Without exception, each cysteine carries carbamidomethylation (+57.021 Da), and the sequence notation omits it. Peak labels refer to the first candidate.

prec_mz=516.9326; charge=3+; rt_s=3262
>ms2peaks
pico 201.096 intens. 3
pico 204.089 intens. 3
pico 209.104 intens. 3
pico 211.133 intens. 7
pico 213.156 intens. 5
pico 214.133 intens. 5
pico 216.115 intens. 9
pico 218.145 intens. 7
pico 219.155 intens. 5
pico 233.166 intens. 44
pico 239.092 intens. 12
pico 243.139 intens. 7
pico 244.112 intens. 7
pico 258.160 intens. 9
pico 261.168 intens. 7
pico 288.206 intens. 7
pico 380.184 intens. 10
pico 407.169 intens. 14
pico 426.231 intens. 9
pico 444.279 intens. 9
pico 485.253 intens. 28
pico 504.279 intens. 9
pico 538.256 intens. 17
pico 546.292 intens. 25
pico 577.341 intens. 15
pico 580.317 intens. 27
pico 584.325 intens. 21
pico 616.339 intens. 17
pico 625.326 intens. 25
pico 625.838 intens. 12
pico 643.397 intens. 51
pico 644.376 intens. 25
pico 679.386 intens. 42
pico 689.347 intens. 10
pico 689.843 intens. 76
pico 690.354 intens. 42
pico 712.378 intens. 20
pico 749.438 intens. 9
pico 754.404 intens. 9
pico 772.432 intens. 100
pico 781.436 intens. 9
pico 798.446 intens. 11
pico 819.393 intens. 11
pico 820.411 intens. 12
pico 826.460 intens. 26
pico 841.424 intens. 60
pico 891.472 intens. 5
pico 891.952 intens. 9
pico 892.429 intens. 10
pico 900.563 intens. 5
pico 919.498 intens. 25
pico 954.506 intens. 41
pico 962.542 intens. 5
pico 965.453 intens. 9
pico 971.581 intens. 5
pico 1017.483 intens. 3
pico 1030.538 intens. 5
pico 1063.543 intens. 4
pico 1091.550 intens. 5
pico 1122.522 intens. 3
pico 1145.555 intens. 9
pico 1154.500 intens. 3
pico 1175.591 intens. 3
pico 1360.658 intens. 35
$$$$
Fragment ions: y3 +FYR = 485.25 | y4 +V = 584.33 | y5 +Q = 712.38 | y6 +E = 841.42 | y7 +L = 954.51 | y8 +H = 1091.55 | y8(2+) = 546.29 | y10(2+) +GT = 625.33 | y11(2+) +E = 689.84 | b9 = 965.45 | y9-NH3 = 1175.59 | y11-H2O = 1360.66 | b7-H2O = 690.35 | b8-H2O = 819.39
Best match: GLEGTHLEQVFYR [high]
Chemical formula: C70H105N19O21; Calculated monoisotopic mass: 1547.7732 Da; Precursor mass error: +1.8 ppm; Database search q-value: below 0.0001

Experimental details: The specimen is from Oncorhynchus mykiss. The sample: material: posterior intestinal mucosa; treatment: Yersinia ruckeri biotype 2 (A7959-11) bath exposure; time: 3 days post exposure; extract: FASP tryptic digest. Proteolysis was carried out with trypsin. Spectra from TripleTOF 5600.